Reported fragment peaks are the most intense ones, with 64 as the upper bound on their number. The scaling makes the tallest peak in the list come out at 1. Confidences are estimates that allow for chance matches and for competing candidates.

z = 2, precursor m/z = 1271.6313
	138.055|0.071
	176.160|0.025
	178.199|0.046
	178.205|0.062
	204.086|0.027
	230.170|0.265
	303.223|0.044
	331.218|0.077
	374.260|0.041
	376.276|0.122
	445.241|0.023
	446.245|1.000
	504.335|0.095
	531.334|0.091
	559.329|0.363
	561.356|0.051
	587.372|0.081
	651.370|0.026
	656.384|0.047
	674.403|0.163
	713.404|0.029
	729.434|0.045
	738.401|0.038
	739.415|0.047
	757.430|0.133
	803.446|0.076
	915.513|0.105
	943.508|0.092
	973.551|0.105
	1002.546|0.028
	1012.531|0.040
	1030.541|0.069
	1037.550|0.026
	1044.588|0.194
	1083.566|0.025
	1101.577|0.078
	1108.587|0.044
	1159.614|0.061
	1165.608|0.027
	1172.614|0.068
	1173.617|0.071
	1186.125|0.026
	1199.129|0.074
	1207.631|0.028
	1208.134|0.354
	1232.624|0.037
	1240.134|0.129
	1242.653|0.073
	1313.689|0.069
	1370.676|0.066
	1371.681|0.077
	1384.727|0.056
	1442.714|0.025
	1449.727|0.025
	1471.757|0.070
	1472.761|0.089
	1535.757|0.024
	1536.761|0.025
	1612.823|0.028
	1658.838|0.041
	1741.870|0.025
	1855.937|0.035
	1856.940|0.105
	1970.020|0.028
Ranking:
1) (+229.16)-TDLPTWSAAM(+15.99)DAGLESM(+15.99)QK(+229.16) (99%)
Mods: a TMT 6/10/11-plex tag on the N-terminus, oxidation on M10, oxidation on M17 and a TMT 6/10/11-plex tag on K19
Calculated monoisotopic mass: 2541.2497 Da
Share of listed intensity explained: 69%
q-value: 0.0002
Neutral mass: 2541.248 Da
Matched peaks:
	138.055|0.071 <none>
	176.160|0.025 <none>
	178.199|0.046 <none>
	178.205|0.062 <none>
	204.086|0.027 <none>
	230.170|0.265 <whole tag>
	303.223|0.044 <a1>
	331.218|0.077 <b1>
	374.260|0.041 <none>
	376.276|0.122 <y1>
	445.241|0.023 <none>
	446.245|1.000 <b2>
	504.335|0.095 <y2>
	531.334|0.091 <a3>
	559.329|0.363 <b3>
	561.356|0.051 <none>
	587.372|0.081 <y3-CH4SO>
	651.370|0.026 <y3>
	656.384|0.047 <b4>
	674.403|0.163 <y4-CH4SO>
	713.404|0.029 <none>
	729.434|0.045 <a5>
	738.401|0.038 <y4>
	739.415|0.047 <b5-H2O>
	757.430|0.133 <b5>
	803.446|0.076 <y5-CH4SO>
	915.513|0.105 <a6>
	943.508|0.092 <b6>
	973.551|0.105 <y7-CH4SO>
	1002.546|0.028 <a7>
	1012.531|0.040 <b7-H2O>
	1030.541|0.069 <b7>
	1037.550|0.026 <y7>
	1044.588|0.194 <y8-CH4SO>
	1083.566|0.025 <b8-H2O>
	1101.577|0.078 <b8>
	1108.587|0.044 <y8>
	1159.614|0.061 <y9-CH4SO>
	1165.608|0.027 <none>
	1172.614|0.068 <b9>
	1173.617|0.071 <b9 13C>
	1186.125|0.026 <none>
	1199.129|0.074 <none>
	1207.631|0.028 <none>
	1208.134|0.354 <none>
	1232.624|0.037 <none>
	1240.134|0.129 <none>
	1242.653|0.073 <none>
	1313.689|0.069 <none>
	1370.676|0.066 <b11-CH4SO>
	1371.681|0.077 <b11-CH4SO 13C>
	1384.727|0.056 <none>
	1442.714|0.025 <none>
	1449.727|0.025 <none>
	1471.757|0.070 <none>
	1472.761|0.089 <none>
	1535.757|0.024 <y13-CH4SO>
	1536.761|0.025 <y13-CH4SO 13C>
	1612.823|0.028 <none>
	1658.838|0.041 <none>
	1741.870|0.025 <none>
	1855.937|0.035 <none>
	1856.940|0.105 <none>
	1970.020|0.028 <none>

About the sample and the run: Taxon: Mus musculus. The digestion used trypsin. Acquisition details: instrument Orbitrap Fusion Lumos, fragmentation HCD.